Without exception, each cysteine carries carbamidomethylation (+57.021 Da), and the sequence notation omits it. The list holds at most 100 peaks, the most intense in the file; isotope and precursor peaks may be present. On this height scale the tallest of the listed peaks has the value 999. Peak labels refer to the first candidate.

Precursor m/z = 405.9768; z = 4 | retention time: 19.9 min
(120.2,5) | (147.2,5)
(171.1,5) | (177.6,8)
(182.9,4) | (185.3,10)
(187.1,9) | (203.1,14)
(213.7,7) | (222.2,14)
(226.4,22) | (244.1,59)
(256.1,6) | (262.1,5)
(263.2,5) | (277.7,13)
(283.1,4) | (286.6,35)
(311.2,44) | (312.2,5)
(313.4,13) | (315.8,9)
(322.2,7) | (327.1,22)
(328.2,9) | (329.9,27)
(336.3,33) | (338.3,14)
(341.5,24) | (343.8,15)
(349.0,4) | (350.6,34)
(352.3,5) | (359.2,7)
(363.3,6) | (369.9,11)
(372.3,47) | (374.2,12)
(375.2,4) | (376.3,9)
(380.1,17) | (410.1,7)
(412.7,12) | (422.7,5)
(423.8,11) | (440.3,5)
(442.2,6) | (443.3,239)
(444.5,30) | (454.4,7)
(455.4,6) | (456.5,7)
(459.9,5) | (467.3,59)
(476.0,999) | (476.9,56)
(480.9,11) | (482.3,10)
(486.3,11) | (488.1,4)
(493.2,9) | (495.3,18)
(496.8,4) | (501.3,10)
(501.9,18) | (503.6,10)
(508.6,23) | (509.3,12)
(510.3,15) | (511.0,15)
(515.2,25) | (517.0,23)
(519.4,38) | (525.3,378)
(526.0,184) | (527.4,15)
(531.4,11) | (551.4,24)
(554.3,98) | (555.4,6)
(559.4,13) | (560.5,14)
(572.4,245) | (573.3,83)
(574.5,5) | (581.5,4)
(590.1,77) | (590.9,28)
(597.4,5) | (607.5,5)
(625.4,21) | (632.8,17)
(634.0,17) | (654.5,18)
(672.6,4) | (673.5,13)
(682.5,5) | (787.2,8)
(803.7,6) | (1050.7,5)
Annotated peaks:
244.1 → y2
372.3 → y3
443.3 → y4
572.4 → y5
286.6 → y5++
336.3 → y6++
476.0 → b8++
525.3 → b9++
590.1 → b10++
625.4 → b11++
554.3 → y5-H2O
555.4 → y5-H2O isotope
573.3 → y5 isotope
Proposed peptide: KGLRQGYFVEAQPK (confidence 0.90)
Mods: none
Monoisotopic mass: 1619.8784 Da
Mass error: -0.2 ppm
Share of listed intensity explained: 64%
Bond coverage: 5 of 13
Protein's organism: Homo sapiens
Stretches of unproven order: K1-F8, P13-K14

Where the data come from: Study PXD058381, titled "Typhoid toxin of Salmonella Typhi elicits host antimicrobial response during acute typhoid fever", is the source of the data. The material is from Homo sapiens. Sample details: material: blood plasma, immunodepleted of 14 abundant proteins. Enzyme used for proteolysis: trypsin. Setup: LTQ Orbitrap Elite, CID. Fragment tolerance: 0.5 m/z.